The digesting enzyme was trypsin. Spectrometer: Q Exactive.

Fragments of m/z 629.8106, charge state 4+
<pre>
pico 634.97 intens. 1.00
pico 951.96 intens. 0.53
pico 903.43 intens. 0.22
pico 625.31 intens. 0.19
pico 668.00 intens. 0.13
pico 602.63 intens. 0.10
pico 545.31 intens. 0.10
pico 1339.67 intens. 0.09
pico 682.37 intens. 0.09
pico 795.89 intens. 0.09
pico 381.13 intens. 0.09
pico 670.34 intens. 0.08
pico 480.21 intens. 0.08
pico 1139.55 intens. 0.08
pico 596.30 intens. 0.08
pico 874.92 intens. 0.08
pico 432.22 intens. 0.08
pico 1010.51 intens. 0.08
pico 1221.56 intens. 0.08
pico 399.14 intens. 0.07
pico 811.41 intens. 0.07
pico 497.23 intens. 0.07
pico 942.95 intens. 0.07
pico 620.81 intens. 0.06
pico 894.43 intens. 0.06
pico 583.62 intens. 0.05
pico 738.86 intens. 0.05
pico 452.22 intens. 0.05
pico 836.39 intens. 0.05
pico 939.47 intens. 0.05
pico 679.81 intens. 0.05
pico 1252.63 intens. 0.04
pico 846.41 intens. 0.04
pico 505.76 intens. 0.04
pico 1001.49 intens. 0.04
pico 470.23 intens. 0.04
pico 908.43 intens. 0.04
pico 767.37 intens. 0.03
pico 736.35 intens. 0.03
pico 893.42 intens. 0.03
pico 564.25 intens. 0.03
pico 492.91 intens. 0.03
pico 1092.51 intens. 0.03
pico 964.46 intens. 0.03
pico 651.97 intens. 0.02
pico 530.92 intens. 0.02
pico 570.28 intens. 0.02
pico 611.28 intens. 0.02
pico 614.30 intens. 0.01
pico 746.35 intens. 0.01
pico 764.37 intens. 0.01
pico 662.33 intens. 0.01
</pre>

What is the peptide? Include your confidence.
QGETVVPGGTGGHSLEAQEHLAEGR [0.99]

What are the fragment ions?
432.22 → y4
470.23 → y8²⁺
492.91 → y13³⁺
497.23 → b5-H2O
505.76 → y9²⁺
530.92 → y15³⁺
545.31 → y5
570.28 → y10²⁺
583.62 → y17³⁺
596.30 → b6-H2O
602.63 → y18³⁺
614.30 → b6
625.31 → precursor-H2O⁴⁺
634.97 → y19³⁺
668.00 → y20³⁺
670.34 → y12²⁺
682.37 → y6
738.86 → y13²⁺
767.37 → y14²⁺
795.89 → y15²⁺
811.41 → y7
846.41 → y16²⁺
874.92 → y17²⁺
894.43 → y18-H2O²⁺
903.43 → y18²⁺
939.47 → y8
942.95 → y19-H2O²⁺
951.96 → y19²⁺
1001.49 → y20²⁺
1010.51 → y9
1139.55 → y10
1252.63 → y11
1339.67 → y12

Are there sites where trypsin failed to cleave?
None present.

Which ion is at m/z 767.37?
mz=767.37; ion=y14²⁺; description=the last 14 residues (GHSLEAQEHLAEGR), charge 2+

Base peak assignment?
For m/z 634.97, the assignment is y19³⁺: the last 19 residues (PGGTGGHSLEAQEHLAEGR), charge 3+.